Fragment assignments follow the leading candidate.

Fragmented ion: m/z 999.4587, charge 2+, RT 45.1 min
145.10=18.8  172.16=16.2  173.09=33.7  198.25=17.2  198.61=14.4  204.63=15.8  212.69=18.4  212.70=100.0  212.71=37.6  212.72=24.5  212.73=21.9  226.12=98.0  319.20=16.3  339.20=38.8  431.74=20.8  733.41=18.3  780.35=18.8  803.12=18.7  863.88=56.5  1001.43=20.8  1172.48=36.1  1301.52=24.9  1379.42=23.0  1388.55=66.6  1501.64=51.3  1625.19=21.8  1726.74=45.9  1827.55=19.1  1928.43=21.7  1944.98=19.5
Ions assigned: 780.35 [y7] | 1172.48 [y11] | 1301.52 [y12 +E] | 1388.55 [y13 +S] | 1501.64 [y14 +L] | 1726.74 [y16 +PQ] | 863.88 [y16²⁺] | 173.09 [b2 +TA] | 145.10 [a2] | 339.20 [int(PQL)]
ID: TAVPQLSEGDGYSSENTSR, 90%
PTMs: none
Calculated mass: 1996.8974 Da
Matched intensity: 41%
Protein: Histone-lysine N-methyltransferase SETD2 (Setd2, E9Q5F9)
Observed mass: 1996.903 Da

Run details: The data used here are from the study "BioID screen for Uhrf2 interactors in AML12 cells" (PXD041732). Species sampled: Mus musculus. Cells lysed in BioID buffer; biotinylated proteins captured on streptavidin Dynabeads, washed, on-bead trypsin digestion overnight; peptides in 3% acetonitrile/0.1% formic acid analysed by LC-MS/MS on a Q Exactive HF. Sample conditions: strain: AML12; material: hepatocyte cell line cells; genotype: doxycycline-inducible Uhrf2-BioID; treatment: doxycycline + MG-132; dose: doxycycline 10 ug/ml, MG-132 5 uM; medium: DMEM, 10% FBS, 1% penicillin/streptomycin, 50 uM biotin; extract: streptavidin pull-down of biotinylated proteins. Cleaved with trypsin. Mass spectrometer used: Q Exactive HF.